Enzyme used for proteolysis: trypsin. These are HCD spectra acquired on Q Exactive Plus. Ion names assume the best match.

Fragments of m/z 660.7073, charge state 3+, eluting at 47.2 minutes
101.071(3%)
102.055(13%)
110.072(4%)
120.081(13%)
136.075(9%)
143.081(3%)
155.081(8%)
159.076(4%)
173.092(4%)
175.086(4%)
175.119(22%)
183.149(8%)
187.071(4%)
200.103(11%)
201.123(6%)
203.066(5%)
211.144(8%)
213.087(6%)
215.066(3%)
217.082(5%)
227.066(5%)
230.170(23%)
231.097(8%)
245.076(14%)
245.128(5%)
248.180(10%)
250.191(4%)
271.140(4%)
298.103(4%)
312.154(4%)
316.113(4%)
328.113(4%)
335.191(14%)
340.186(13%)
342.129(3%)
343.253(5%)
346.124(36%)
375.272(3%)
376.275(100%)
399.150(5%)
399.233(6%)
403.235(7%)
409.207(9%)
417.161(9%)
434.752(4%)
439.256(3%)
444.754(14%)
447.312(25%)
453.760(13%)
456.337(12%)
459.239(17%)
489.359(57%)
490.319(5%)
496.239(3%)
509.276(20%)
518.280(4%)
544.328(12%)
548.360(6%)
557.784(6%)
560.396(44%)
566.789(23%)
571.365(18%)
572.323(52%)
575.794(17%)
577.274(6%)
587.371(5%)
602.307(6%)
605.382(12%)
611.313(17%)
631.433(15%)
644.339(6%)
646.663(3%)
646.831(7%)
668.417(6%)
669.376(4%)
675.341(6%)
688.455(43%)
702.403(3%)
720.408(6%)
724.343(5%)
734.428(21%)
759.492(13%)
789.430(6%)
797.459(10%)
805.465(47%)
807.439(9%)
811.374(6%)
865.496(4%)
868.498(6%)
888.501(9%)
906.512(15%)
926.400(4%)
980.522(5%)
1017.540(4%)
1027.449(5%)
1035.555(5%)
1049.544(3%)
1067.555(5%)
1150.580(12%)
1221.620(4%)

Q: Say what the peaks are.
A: 376.275 = y(1) +K(tmt), 489.359 = y(2) +L, 560.396 = y(3) +A, 631.433 = y(4) +A, 688.455 = y(5) +G, 759.492 = y(6) +A, 343.253 = b(1) +(tmt)-L, 456.337 = b(2) +L, 571.365 = b(3) +D, 734.428 = b(4) +Y, 805.465 = b(5) +A, 906.512 = b(6) +T, 1035.555 = b(7) +E, 1150.580 = b(8) +D, 1221.620 = b(9) +A, 888.501 = b(6)-H2O, 1017.540 = b(7)-H2O, 200.103 = AAG internal, 271.140 = AAGA internal, 298.103 = EDA-H2O internal, 316.113 = EDA internal, 328.113 = TED-H2O internal, 346.124 = TED internal, 417.161 = ATED internal, 102.055 = imm. E, 136.075 = imm. Y, 230.170 = cleaved tag

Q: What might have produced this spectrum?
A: (tmt)-LLDYATEDAAGAALK(tmt), confident, 99%

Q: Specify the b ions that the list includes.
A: b1, b2, b3, b4, b5, b6, b7, b8 and b9.

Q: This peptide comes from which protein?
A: Hydrogenase iron-sulfur subunit (E8L03_09640, A0ABX6NEY9), residues 514 to 528; the same sequence is also encoded elsewhere (other genes: 1).

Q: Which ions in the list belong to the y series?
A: y1, y2, y3, y4, y5 and y6.

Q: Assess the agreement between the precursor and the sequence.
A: Calc. m/z 660.7066, error +1.0 ppm.